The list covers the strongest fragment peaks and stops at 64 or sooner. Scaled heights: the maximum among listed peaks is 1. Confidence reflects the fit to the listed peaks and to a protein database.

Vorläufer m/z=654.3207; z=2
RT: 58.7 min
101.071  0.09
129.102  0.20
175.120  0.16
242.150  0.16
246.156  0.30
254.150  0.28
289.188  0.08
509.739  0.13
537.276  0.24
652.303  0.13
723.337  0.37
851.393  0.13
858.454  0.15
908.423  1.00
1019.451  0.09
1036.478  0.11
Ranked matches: {"ASLQGQADAQYR": 0.99}
Modified residues: none | Formula: C54H86N18O20 | Calculated monoisotopic mass: 1306.6266 Da | Share of listed intensity explained: 80% | Source protein: Sel1 repeat family protein (PP_4785, Q88DN9) | Residues: 90-101 | Organism: Pseudomonas putida | Residues the ladder does not order: A1-L3, A9-Y11
Annotated peaks: 175.12 y1; 537.28 y4; 652.30 y5; 723.34 y6; 851.39 y7; 908.42 y8; 1036.48 y9; 1019.45 y9-NH3; 509.74 y9-H2O(2+); 254.15 b3-H2O; 242.15 internal-LQ; 101.07 imm Q

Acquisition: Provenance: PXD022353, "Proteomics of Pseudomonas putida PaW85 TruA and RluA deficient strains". Source organism: Pseudomonas putida KT2440. Recorded for this sample: strain: PaW85 (KT2440 isogenic); material: whole cells; genotype: wild type; medium: M9 glucose + casamino acids; time: mid-log phase. The protein sample was treated with trypsin for digestion. Source instrument: LTQ Orbitrap XL.